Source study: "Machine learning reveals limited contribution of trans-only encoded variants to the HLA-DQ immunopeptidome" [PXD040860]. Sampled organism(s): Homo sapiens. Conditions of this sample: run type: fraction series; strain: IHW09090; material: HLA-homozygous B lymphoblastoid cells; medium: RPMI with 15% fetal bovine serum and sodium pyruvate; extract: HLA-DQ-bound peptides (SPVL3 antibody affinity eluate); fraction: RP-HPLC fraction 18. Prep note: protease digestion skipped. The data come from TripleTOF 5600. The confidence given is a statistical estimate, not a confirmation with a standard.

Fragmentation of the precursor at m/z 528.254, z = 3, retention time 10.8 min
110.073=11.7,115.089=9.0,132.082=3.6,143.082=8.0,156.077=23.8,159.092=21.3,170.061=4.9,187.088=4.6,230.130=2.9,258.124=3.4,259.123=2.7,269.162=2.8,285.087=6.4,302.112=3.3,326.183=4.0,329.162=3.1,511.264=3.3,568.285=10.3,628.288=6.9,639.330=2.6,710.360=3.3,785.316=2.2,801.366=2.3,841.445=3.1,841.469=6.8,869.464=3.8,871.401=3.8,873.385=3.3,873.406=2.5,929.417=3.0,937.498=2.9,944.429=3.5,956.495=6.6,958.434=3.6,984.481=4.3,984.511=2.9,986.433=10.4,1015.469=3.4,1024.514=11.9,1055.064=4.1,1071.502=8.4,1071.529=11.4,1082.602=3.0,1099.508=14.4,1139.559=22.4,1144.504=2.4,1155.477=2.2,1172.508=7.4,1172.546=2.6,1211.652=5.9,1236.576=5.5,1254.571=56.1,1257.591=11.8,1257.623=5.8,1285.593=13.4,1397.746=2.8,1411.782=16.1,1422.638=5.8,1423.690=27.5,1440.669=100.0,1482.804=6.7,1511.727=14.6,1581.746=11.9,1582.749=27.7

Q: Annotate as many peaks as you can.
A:
- 156.077: y1
- 269.162: y2
- 326.183: y3
- 511.264: y5
- 568.285: y6
- 639.330: y7
- 710.360: y8
- 937.498: y10
- 1139.559: y12
- 1440.669: y14
- 143.082: b2
- 329.162: b3
- 873.385: b8
- 944.429: b9
- 1015.469: b10
- 1236.576: y13-H2O
- 1582.749: prec
- 230.130: AW-CO internal
- 258.124: AW internal
- 302.112: WD internal
- 110.073: imm(H)
- 159.092: imm(W)

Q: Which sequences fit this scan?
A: AAWDDSARAAGGQGLH
How sure: 99%